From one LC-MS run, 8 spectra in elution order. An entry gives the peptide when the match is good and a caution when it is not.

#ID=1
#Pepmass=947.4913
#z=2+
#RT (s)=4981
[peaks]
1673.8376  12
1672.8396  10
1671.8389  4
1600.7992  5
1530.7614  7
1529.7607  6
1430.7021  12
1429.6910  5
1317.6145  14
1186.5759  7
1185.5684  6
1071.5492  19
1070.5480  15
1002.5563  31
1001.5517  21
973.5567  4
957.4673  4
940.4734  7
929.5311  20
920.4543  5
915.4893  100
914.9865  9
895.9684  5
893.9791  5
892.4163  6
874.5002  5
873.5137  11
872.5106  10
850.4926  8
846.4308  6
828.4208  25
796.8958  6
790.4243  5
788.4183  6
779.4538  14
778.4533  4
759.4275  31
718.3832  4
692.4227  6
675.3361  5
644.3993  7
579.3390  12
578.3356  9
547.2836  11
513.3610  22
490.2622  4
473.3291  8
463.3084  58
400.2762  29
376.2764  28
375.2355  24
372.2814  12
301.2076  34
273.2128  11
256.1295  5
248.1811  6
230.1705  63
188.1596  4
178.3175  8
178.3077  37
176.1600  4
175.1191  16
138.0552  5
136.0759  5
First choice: (tmt)-AVLMDLEPGTM(ox)DSLR isolated at M+1, very low; (tmt)-AVLMDLEPGTM(ox)DSIR isolated at M+1, very low; (tmt)-AVLMDLEP(ox)GTMDSLR isolated at M+1, very low
Peaks accounted for (best match): 175.1191 y1 | 375.2355 y3 | 490.2622 y4 | 892.4163 y8 | 301.2076 b1 | 400.2762 b2 | 513.3610 b3 | 644.3993 b4 | 759.4275 b5 | 872.5106 b6 | 1001.5517 b7 | 828.4208 y8-CH4SO | 957.4673 y9-CH4SO | 1070.5480 y10-CH4SO | 1185.5684 y11-CH4SO | 1429.6910 y13-CH4SO | 273.2128 a1 | 372.2814 a2 | 973.5567 a7 | 914.9865 precursor-CH4SO²⁺ | 256.1295 internal-PGT | 230.1705 whole tag | 873.5137 b6 M+1 | 915.4893 precursor-CH4SO²⁺ M+1 | 1002.5563 b7 M+1 | 1071.5492 y10-CH4SO M+1 | 1186.5759 y11-CH4SO M+1 | 1430.7021 y13-CH4SO M+1

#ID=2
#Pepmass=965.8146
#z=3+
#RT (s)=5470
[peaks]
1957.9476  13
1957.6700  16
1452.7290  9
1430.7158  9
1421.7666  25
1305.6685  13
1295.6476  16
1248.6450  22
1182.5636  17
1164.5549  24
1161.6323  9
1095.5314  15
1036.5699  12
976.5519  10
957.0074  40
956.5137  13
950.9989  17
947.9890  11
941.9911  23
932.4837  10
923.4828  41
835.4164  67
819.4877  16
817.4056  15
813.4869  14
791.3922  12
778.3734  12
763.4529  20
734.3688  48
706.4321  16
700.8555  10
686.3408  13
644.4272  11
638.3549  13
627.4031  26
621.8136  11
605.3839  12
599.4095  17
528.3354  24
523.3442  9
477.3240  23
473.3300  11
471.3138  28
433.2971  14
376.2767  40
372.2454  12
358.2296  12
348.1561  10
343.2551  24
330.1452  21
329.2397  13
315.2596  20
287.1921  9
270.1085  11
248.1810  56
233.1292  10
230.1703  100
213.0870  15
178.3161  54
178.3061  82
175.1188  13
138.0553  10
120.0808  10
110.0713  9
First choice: (tmt)-QFGGDTPYSLM(ox)FGPDIC(cam)GTQTK(tmt) isolated at M+1, very high
Calculated mass: 2893.4032 Da
Matched intensity: 45%
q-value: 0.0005
Peaks accounted for: 376.2767 y1 | 477.3240 y2 | 605.3839 y3 | 706.4321 y4 | 763.4529 y5 | 923.4828 y6 | 1036.5699 y7 | 1248.6450 y9 | 1305.6685 y10 | 1452.7290 y11 | 778.3734 y19³⁺ | 358.2296 b1 | 734.3688 b5 | 835.4164 b6 | 1095.5314 b8 | 1182.5636 b9 | 1295.6476 b10 | 791.3922 y12-H2O²⁺ | 817.4056 b6-H2O | 1164.5549 b9-H2O | 270.1085 internal-GPD | 330.1452 internal-PYS-H2O | 348.1561 internal-PYS | 120.0808 imm(F) | 230.1703 whole tag

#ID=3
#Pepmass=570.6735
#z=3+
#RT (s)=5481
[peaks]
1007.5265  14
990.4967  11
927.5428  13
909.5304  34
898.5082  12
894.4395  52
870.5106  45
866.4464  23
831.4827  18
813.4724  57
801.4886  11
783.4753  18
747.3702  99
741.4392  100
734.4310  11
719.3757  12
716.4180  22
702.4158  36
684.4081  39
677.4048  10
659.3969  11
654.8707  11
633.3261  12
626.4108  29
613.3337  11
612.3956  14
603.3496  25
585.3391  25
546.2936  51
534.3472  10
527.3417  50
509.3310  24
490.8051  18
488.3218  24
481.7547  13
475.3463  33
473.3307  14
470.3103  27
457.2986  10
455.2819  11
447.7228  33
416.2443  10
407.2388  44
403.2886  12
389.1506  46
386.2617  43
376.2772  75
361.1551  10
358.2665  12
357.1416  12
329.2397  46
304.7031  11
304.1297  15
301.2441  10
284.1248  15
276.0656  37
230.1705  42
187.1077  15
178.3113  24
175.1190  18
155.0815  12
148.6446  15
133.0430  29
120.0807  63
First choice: unidentified

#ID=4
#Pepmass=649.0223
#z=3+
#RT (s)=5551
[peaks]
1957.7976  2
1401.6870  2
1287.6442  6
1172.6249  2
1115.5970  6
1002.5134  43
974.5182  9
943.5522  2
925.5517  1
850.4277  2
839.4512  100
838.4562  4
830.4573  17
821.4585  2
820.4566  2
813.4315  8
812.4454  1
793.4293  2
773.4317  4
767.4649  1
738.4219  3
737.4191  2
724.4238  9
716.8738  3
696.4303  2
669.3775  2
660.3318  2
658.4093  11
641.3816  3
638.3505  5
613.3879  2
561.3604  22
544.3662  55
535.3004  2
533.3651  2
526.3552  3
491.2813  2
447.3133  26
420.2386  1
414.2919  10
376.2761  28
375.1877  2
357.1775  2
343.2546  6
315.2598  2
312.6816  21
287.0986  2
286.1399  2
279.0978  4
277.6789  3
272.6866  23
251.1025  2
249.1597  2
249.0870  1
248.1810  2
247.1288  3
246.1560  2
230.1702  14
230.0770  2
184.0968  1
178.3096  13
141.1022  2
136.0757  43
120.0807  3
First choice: (tmt)-LAFYDYIGN(deam)NPAK(tmt), very high
Calculated mass: 1944.0399 Da
Matched intensity: 83%
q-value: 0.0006
Peaks accounted for: 376.2761 y1 | 447.3133 y2 | 544.3662 y3 | 272.6866 y3²⁺ | 658.4093 y4 | 773.4317 y5 | 830.4573 y6 | 343.2546 b1 | 414.2919 b2 | 561.3604 b3 | 724.4238 b4 | 839.4512 b5 | 1002.5134 b6 | 1115.5970 b7 | 1172.6249 b8 | 1287.6442 b9 | 1401.6870 b10 | 526.3552 y3-H2O | 641.3816 y4-NH3 | 813.4315 y6-NH3 | 315.2598 a1 | 533.3651 a3 | 696.4303 a4 | 974.5182 a6 | 230.0770 internal-N(deam)N | 251.1025 internal-YD-CO | 279.0978 internal-YD | 286.1399 internal-IGN(deam) | 287.0986 internal-GN(deam)N | 120.0807 imm(F) | 136.0757 imm(Y) | 230.1702 whole tag

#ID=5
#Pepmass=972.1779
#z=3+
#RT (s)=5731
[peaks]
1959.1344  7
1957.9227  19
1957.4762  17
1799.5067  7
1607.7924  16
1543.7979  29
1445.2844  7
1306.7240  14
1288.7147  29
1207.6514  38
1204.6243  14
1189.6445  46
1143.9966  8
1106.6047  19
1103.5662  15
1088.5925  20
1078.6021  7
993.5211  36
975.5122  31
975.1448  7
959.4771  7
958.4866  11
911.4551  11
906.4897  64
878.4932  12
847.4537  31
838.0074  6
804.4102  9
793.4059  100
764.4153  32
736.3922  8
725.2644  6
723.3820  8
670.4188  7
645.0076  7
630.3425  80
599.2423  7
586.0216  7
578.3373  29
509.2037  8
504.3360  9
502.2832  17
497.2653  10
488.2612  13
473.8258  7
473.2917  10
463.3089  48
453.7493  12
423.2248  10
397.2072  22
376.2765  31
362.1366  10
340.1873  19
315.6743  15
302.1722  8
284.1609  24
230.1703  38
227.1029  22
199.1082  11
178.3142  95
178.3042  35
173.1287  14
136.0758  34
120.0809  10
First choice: (tmt)-GSQQYISLTVPELTQQM(ox)WDSK(tmt) isolated at M+1, very high
Calculated mass: 2912.4996 Da
Matched intensity: 67%
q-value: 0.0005
Peaks accounted for: 376.2765 y1 | 463.3089 y2 | 578.3373 y3 | 764.4153 y4 | 911.4551 y5 | 1607.7924 y11 | 502.2832 b3 | 630.3425 b4 | 793.4059 b5 | 906.4897 b6 | 993.5211 b7 | 1106.6047 b8 | 1207.6514 b9 | 1306.7240 b10 | 847.4537 y5-CH4SO | 1103.5662 y7-CH4SO | 1204.6243 y8-CH4SO | 1543.7979 y11-CH4SO | 975.5122 b7-H2O | 1088.5925 b8-H2O | 1189.6445 b9-H2O | 1288.7147 b10-H2O | 878.4932 a6 | 199.1082 internal-PE-CO | 227.1029 internal-PE | 284.1609 internal-SLT-H2O | 302.1722 internal-SLT | 340.1873 internal-PEL | 136.0758 imm(Y) | 230.1703 whole tag

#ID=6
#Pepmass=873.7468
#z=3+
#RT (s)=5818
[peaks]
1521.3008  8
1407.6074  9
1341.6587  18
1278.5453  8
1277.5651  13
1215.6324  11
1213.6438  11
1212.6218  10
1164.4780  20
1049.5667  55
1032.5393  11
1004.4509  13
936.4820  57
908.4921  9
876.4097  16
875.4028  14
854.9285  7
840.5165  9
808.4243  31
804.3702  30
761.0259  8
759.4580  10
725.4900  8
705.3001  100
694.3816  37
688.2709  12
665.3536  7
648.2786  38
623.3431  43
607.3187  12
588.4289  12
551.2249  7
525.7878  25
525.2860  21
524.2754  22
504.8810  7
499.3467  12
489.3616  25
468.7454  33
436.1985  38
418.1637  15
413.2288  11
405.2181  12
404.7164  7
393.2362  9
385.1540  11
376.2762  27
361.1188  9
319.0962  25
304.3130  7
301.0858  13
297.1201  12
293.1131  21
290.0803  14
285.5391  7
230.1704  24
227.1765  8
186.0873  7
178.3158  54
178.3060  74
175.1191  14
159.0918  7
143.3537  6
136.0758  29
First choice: (tmt)-YMVANQLYELC(cam)EAVGPDC(cam)TR isolated at M+1, very high
Calculated mass: 2617.2178 Da
Matched intensity: 56%
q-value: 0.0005
Peaks accounted for: 175.1191 y1 | 436.1985 y3 | 551.2249 y4 | 648.2786 y5 | 705.3001 y6 | 804.3702 y7 | 875.4028 y8 | 1004.4509 y9 | 1164.4780 y10 | 1277.5651 y11 | 393.2362 b1 | 524.2754 b2 | 623.3431 b3 | 694.3816 b4 | 808.4243 b5 | 936.4820 b6 | 1049.5667 b7 | 1212.6218 b8 | 688.2709 y6-NH3 | 1032.5393 b7-NH3 | 908.4921 a6 | 186.0873 internal-AN | 290.0803 internal-C(cam)E | 293.1131 internal-YE | 361.1188 internal-C(cam)EA | 136.0758 imm(Y) | 230.1704 whole tag | 876.4097 y8 M+1

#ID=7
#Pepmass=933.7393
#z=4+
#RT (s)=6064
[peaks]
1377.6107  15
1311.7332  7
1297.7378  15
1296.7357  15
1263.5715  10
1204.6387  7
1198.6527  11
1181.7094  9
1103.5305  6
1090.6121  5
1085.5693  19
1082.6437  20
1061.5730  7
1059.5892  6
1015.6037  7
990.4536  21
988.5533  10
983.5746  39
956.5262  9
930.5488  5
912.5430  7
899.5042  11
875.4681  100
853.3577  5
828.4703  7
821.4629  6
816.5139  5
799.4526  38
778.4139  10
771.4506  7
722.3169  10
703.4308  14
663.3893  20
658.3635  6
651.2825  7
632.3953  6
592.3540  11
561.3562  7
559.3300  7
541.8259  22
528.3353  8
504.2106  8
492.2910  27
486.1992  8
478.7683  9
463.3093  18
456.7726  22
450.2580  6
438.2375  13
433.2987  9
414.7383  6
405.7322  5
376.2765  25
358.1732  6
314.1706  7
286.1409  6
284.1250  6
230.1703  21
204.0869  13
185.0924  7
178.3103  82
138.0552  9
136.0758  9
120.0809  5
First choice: (tmt)-GLQVGDLAVVDISATTIDEDGSTGQAIPDAESK(tmt) isolated at M+1, high
Calculated mass: 3729.9202 Da
Matched intensity: 46%
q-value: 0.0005
Peaks accounted for: 376.2765 y1 | 463.3093 y2 | 592.3540 y3 | 663.3893 y4 | 778.4139 y5 | 875.4681 y6 | 438.2375 y6²⁺ | 988.5533 y7 | 1059.5892 y8 | 528.3353 b3 | 799.4526 b6 | 912.5430 b7 | 983.5746 b8 | 1082.6437 b9 | 1181.7094 b10 | 1296.7357 b11 | 284.1250 internal-PDA | 286.1409 internal-GDL | 314.1706 internal-VVD | 358.1732 internal-TGQA | 230.1703 whole tag | 1297.7378 b11 M+1

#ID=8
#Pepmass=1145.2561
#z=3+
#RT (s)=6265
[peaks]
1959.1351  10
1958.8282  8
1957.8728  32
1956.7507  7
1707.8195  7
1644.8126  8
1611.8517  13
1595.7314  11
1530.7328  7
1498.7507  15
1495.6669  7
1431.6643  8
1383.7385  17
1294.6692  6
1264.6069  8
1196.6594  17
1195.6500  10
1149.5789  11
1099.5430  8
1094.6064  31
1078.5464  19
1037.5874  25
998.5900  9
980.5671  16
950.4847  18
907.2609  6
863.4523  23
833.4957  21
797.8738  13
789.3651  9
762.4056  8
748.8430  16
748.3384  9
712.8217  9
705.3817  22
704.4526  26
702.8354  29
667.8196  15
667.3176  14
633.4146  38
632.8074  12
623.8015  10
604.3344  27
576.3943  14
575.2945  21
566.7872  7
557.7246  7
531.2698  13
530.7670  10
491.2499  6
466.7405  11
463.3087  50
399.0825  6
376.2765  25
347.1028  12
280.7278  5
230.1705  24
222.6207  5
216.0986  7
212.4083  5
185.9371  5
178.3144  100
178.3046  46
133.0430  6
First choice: (tmt)-NM(ox)ITGTSQADC(cam)AVLIIDSTTGGFEAGISK(tmt) isolated at M+2, very high
Calculated mass: 3430.7366 Da
Matched intensity: 51%
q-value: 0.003
Peaks accounted for: 376.2765 y1 | 463.3087 y2 | 576.3943 y3 | 633.4146 y4 | 704.4526 y5 | 833.4957 y6 | 980.5671 y7 | 1037.5874 y8 | 1094.6064 y9 | 1195.6500 y10 | 1383.7385 y12 | 1498.7507 y13 | 1611.8517 y14 | 491.2499 b2 | 604.3344 b3 | 705.3817 b4 | 762.4056 b5 | 863.4523 b6 | 950.4847 b7 | 1078.5464 b8 | 1149.5789 b9 | 1264.6069 b10 | 1495.6669 b12 | 1707.8195 b14 | 216.0986 internal-SQ | 347.1028 internal-ADC(cam) | 133.0430 imm(C(cam)) | 230.1705 whole tag | 1196.6594 y10 M+1

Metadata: Material from Arabidopsis thaliana was analysed. Sample conditions: strain: Col-4; material: seedlings; genotype: wild type; medium: half-strength Murashige and Skoog, 1% sucrose, agar; fraction: 5. The proteins underwent trypsin digestion. Fragmentation was carried out by HCD, with Orbitrap Fusion Lumos as the instrument.